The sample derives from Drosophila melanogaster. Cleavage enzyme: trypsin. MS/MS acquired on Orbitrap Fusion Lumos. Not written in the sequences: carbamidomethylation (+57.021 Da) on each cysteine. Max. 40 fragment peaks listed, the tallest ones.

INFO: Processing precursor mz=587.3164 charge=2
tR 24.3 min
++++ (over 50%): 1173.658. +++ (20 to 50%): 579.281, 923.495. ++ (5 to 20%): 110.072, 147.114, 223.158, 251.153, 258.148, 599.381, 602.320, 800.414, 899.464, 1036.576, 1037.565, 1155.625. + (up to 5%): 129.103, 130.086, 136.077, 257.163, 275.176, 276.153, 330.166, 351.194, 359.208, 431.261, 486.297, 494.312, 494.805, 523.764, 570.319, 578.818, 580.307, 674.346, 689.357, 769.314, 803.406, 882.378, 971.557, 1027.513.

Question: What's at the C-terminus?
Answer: K, that is, lysine.

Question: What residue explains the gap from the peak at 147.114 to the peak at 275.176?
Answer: The separation is 128.062, consistent with glutamine (Q) at residue mass 128.059.

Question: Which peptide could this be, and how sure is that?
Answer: HLSELYGVQK - very high

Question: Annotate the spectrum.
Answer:
m/z 110.07: imm(H)
m/z 129.10: y1-H2O
m/z 130.09: y1-NH3
m/z 136.08: imm(Y)
m/z 147.11: y1
m/z 223.16: a2
m/z 251.15: b2
m/z 257.16: y2-H2O
m/z 258.15: y2-NH3
m/z 275.18: y2
m/z 431.26: y4
m/z 578.82: parent-NH3++
m/z 580.31: b5
m/z 800.41: b7
m/z 899.46: b8
m/z 923.50: y8
m/z 1027.51: b9
m/z 1036.58: y9

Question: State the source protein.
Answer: Homer, isoform E (homer, Q0E8S7), residues 373 to 382; it is shared, with other genes numbering 1.

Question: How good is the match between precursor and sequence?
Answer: Compared with the calculated m/z (587.3168), the error amounts to -0.6 ppm.